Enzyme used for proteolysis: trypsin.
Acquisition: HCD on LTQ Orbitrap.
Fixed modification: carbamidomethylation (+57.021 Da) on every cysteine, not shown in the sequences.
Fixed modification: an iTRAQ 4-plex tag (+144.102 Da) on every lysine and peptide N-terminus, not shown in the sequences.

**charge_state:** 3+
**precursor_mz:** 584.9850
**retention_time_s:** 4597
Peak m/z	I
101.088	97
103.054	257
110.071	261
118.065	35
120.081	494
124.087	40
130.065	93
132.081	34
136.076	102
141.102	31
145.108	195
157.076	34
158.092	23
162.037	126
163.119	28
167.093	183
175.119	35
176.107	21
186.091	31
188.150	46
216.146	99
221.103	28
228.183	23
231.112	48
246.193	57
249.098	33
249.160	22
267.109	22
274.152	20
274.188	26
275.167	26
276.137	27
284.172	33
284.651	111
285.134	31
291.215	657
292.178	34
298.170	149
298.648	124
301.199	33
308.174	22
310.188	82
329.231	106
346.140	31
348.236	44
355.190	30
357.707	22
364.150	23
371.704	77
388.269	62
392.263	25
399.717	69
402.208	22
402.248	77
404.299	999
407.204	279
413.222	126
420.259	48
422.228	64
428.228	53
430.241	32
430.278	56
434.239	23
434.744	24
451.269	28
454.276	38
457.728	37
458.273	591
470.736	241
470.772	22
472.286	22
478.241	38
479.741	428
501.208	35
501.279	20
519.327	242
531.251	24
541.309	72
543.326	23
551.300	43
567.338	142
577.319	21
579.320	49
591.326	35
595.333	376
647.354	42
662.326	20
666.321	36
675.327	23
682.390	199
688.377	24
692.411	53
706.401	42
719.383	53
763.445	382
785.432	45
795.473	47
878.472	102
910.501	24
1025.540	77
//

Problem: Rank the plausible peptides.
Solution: ALEHFTDLYDIK
Estimated confidence: 99%

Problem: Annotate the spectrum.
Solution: y2 404.299, y1 291.215, b3 458.273, immonium F 120.081, b7 2+ 479.741, b4 595.333, immonium H 110.071, y3 519.327, b7-H2O 2+ 470.736, y4 682.390, whole tag 145.108, b4 2+ 298.170, a4 567.338, b6-H2O 2+ 413.222, b2 329.231, immonium Y 136.076, b1 216.146, b5 2+ 371.704, b6 2+ 422.228, a3 430.278, y5 795.473, a1 188.150, b10-H2O 2+ 666.321, internal HFTD 501.208, internal EH-H2O 249.098, internal FTD-H2O 346.140, internal HF 285.134, y1-NH3 274.188, y6 910.501, b10 2+ 675.327, internal FTD 364.150, internal EH 267.109, b4-H2O 577.319

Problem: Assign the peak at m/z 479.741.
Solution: The peak at m/z 479.741 comes from b7 2+, that is, the first 7 residues (ALEHFTD), charge 2+.

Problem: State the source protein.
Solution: Clathrin heavy chain 1 (CLTC, Q00610), residues 626 to 637.

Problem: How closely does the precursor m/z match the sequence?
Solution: Error in ppm: -0.3 (calculated m/z 584.9852).